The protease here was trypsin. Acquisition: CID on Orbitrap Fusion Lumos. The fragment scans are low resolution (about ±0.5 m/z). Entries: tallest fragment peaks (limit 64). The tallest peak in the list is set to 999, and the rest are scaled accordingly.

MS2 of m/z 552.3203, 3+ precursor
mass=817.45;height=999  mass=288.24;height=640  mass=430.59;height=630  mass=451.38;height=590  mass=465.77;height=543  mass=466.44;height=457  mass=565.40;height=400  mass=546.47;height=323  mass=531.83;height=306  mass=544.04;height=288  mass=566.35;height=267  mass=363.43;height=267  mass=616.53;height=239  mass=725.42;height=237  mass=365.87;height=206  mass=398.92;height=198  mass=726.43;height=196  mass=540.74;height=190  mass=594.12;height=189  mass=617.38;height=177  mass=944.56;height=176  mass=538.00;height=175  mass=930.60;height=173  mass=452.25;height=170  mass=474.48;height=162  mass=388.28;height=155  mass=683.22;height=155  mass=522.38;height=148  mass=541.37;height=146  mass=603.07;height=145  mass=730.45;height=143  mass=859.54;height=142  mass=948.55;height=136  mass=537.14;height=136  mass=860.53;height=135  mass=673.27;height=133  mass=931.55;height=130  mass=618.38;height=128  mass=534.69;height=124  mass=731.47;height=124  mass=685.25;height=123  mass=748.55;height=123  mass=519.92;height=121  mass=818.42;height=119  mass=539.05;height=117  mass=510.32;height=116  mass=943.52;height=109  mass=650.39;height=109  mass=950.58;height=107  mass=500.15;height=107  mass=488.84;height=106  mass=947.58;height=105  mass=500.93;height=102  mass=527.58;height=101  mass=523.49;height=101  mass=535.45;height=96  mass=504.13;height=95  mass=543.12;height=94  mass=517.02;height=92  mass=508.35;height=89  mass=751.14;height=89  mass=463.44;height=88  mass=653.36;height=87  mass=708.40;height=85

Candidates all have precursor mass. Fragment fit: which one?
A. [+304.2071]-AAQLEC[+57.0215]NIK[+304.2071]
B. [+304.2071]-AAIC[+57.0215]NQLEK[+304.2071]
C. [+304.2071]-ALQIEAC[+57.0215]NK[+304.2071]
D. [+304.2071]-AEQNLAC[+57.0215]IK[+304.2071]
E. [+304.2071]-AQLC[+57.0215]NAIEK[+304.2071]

Option C, [+304.2071]-ALQIEAC[+57.0215]NK[+304.2071].

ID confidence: 99%
Fragment matches: 430.59 [b5++], 451.38 [y1], 465.77 [b6++], 565.40 [y2], 363.43 [y3++], 725.42 [y3], 365.87 [b4++], 398.92 [y4++], 930.60 [b6], 452.25 [y1 isotope], 603.07 [b8++], 730.45 [b4], 859.54 [b5], 931.55 [b6 isotope], 519.92 [y6++], 463.44 [y5++], 708.40 [y3-NH3]